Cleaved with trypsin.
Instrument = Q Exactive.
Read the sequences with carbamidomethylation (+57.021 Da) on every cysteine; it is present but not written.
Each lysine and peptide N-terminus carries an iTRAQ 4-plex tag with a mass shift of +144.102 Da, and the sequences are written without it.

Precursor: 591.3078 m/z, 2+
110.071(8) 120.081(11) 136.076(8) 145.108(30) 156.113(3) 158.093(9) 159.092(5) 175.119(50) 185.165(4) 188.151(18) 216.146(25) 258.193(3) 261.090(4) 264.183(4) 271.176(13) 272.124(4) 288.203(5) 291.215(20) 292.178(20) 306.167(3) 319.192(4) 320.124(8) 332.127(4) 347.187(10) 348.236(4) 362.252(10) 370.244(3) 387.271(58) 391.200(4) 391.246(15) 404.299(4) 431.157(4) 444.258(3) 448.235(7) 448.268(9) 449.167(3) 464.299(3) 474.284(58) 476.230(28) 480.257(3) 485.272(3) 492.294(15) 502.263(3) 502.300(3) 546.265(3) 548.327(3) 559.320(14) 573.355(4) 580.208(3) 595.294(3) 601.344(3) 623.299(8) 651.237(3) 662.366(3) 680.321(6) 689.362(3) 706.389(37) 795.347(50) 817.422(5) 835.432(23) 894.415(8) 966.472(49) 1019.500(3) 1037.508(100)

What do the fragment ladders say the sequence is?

With m/z 591.3078 and charge 2+, the precursor has a neutral mass of 1180.601 Da.

The y-ion series, read from the C-terminus, with a start of 19.018 (water plus a proton):
y1 175.119: +156.101 = R
y2 288.203: +113.084 = L/I
y3 387.271: +99.068 = V
y4 502.300: +115.029 = D
y5 559.320: +57.020 = G
y6 706.389: +147.069 = F
y7 835.432: +129.043 = E
y8 966.472: +131.040 = M
Taking the last y ion from MH+ leaves 215.14 = A with the terminal +144.10

b ladder as read from the N-terminus, with a proton (1.007) as the base:
b1 216.146: +215.139 = A with the terminal +144.10
b2 347.187: +131.041 = M
b3 476.230: +129.043 = E
b4 623.299: +147.069 = F
b5 680.321: +57.022 = G
b6 795.347: +115.026 = D
b7 894.415: +99.068 = V
Subtracting water and the last b ion from MH+: 269.18 = a gap that may be L/I + R (this step gives no order)

Match = AMEFGDVLR, mass (calc.) = 1180.603 Da. Caveat: nothing in these steps tells L from I.

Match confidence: 99%
Fragment ions: 120.081 -> immonium F | 145.108 -> cleaved tag | 158.093 -> y1-NH3+ | 175.119 -> y1+ | 188.151 -> a1+ | 216.146 -> b1+ | 261.090 -> int. ME | 271.176 -> y2-NH3+ | 272.124 -> int. GDV | 288.203 -> y2+ | 319.192 -> a2+ | 320.124 -> int. FGD | 347.187 -> b2+ | 370.244 -> y3-NH3+ | 387.271 -> y3+ | 448.235 -> a3+ | 449.167 -> int. EFGD | 476.230 -> b3+ | 485.272 -> y4-NH3+ | 502.300 -> y4+ | 559.320 -> y5+ | 623.299 -> b4+ | 680.321 -> b5+ | 689.362 -> y6-NH3+ | 706.389 -> y6+ | 795.347 -> b6+ | 817.422 -> y7-H2O+ | 835.432 -> y7+ | 894.415 -> b7+ | 966.472 -> y8+